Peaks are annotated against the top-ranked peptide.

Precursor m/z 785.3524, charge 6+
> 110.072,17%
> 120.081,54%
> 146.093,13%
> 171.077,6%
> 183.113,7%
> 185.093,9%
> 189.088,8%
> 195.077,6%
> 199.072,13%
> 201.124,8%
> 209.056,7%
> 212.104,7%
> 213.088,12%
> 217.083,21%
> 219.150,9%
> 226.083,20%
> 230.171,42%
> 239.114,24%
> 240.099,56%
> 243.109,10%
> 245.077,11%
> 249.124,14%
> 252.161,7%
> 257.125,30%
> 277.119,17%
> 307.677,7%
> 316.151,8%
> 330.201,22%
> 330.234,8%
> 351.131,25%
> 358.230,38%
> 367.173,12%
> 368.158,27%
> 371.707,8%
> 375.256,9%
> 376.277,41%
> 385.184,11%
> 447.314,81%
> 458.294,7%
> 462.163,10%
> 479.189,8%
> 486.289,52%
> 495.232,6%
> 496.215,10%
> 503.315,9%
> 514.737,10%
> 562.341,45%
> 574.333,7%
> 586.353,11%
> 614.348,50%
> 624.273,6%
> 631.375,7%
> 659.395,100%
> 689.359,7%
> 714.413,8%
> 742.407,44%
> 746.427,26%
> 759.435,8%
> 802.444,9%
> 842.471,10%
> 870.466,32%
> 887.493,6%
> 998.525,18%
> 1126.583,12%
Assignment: no confident match
Precursor neutral mass: 4706.071 Da

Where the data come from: Organism of origin: Mus musculus. Islet proteins digested, TMT labeled, sequential TiO2 enrichment of phosphopeptides and formerly sialylated N-linked glycopeptides; LC-MS/MS on Orbitrap Fusion Lumos and Q Exactive HF. The sample: strain: C57BL/6J; material: pancreatic islets.